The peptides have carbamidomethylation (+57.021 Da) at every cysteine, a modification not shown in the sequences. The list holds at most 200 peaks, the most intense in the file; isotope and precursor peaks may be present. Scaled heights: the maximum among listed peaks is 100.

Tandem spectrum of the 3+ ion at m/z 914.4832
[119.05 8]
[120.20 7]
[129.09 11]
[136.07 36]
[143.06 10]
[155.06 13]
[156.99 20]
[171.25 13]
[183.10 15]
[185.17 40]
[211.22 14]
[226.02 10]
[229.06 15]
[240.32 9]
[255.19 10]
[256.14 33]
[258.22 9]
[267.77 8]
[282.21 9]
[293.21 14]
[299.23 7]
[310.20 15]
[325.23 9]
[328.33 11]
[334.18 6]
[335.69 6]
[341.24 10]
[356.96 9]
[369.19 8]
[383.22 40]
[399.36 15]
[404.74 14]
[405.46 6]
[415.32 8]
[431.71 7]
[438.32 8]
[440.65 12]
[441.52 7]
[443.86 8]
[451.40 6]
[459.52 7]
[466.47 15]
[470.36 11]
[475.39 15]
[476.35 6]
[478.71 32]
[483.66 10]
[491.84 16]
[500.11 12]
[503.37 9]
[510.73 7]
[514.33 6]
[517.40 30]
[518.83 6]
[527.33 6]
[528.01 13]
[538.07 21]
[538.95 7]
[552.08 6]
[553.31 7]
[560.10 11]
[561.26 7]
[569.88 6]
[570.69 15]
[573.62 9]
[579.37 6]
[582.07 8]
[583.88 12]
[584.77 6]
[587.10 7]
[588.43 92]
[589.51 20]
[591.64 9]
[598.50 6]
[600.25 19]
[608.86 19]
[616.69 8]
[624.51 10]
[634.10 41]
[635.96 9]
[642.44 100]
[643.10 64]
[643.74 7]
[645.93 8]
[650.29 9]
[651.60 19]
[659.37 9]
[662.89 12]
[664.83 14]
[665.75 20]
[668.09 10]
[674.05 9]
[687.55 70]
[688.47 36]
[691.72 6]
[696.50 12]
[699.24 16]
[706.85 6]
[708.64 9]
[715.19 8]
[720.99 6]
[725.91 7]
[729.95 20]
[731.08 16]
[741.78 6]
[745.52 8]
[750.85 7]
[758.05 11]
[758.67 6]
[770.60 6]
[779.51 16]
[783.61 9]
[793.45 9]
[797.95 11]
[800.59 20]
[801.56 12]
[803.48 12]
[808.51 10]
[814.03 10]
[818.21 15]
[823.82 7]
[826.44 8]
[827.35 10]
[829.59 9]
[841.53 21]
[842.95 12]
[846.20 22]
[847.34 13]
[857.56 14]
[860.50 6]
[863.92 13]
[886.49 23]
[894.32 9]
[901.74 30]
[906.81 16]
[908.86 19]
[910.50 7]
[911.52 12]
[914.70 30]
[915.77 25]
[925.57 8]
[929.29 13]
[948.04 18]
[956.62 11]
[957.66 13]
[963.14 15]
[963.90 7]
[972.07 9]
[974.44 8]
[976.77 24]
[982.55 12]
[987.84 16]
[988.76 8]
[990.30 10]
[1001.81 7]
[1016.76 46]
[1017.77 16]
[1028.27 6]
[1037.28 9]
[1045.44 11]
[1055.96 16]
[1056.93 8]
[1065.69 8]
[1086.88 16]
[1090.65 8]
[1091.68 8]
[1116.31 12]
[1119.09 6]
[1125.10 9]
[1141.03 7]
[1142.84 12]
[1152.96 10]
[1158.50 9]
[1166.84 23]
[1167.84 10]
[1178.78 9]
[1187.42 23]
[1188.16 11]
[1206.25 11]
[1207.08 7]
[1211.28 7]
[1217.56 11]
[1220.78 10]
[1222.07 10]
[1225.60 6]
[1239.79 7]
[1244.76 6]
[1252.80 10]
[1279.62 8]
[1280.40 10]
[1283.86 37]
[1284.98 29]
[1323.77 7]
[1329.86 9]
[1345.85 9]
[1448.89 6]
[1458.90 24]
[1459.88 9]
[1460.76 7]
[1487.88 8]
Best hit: IAALNEGRMPIYEPGLDTLVAENVR
Est. probability: 0.99
Molecular formula: C120H197N33O38S | Theoretical neutral mass: 2740.4218 Da | Intensity explained: 30% | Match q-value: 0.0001 | Order taken from the database: I1-A2, A3-L4, N5-E6, R8-M9, P10-I11, P14-L16, E22-R25
Peaks accounted for:
517.40 y4
588.43 y5
687.55 y6
800.59 y7
901.74 y8
451.40 y8^2+
1016.76 y9
1283.86 y12
642.44 y12^2+
1037.28 y18^2+
1065.69 y19^2+
1187.42 y21^2+
185.17 b2
956.62 b9
478.71 b9^2+
1166.84 b11
1329.86 b12
665.75 b12^2+
1458.90 b13
729.95 b13^2+
783.61 y7-17
136.07 imm Y
589.51 y5 isotope
688.47 y6 isotope
801.56 y7 isotope
1017.77 y9 isotope
1167.84 b11 isotope
1284.98 y12 isotope
1459.88 b13 isotope

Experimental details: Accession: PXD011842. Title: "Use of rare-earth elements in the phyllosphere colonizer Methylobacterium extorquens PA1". The origin of the sample is Methylorubrum extorquens PA1. Sample conditions: strain: PA1; material: bacterial cells. Protease used: trypsin. Tandem mass spectra were obtained on Orbitrap Fusion by means of HCD fragmentation. Expect fragment mass errors of up to 0.5 m/z.